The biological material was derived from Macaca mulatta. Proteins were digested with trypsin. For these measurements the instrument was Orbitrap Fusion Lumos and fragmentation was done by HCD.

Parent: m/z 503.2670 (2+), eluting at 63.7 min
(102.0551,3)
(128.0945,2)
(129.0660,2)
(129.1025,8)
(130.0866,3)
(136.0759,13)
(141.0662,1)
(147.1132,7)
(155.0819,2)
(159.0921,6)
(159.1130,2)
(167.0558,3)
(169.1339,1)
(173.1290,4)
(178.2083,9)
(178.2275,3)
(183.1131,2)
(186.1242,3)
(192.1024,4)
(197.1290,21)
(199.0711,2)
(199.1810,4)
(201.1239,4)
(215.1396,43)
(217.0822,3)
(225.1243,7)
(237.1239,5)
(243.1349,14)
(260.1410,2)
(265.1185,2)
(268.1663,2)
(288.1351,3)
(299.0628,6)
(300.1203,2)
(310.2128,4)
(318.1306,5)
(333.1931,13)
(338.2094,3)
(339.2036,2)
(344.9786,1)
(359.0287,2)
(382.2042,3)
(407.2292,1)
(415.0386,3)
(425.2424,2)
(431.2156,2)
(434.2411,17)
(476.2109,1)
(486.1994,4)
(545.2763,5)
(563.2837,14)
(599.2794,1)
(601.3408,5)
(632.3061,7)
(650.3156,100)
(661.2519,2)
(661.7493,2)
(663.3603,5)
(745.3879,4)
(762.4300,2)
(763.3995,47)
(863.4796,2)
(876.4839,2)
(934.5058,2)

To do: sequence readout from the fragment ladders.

Precursor at m/z 503.2670 and 2+, hence neutral mass 1004.519 Da.

y series, read from the C-terminus, starting from water plus a proton (19.018):
y1 147.1132: +128.0954 = K
y2 333.1931: +186.0799 = W
y3 434.2411: +101.0480 = T
y4 563.2837: +129.0426 = E
y5 650.3156: +87.0319 = S
y6 763.3995: +113.0839 = L/I
y7 876.4839: +113.0844 = L/I
MH+ exceeds the last y ion by 129.04, corresponding to E

The matched peptide reads ELISETWK and has a calculated mass of 1004.518 Da. These steps cannot tell L from I.

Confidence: confident
Fragment matches:
102.06 → a(1)
129.10 → y(1)-H2O
130.09 → y(1)-NH3
147.11 → y(1)
159.09 → Imm-W
173.13 → int IS-CO
183.11 → int IS-H2O
199.07 → int SE-H2O
201.12 → int IS
215.14 → a(2)
217.08 → int SE
225.12 → b(2)-H2O
243.13 → b(2)
260.14 → int TW-CO
288.14 → int TW
300.12 → int SET-H2O
318.13 → int SET
333.19 → y(2)
338.21 → b(3)-H2O
382.20 → y(6) 2+
425.24 → b(4)-H2O
431.22 → int ISET
434.24 → y(3)
545.28 → y(4)-H2O
563.28 → y(4)
632.31 → y(5)-H2O
650.32 → y(5)
745.39 → y(6)-H2O
763.40 → y(6)
876.48 → y(7)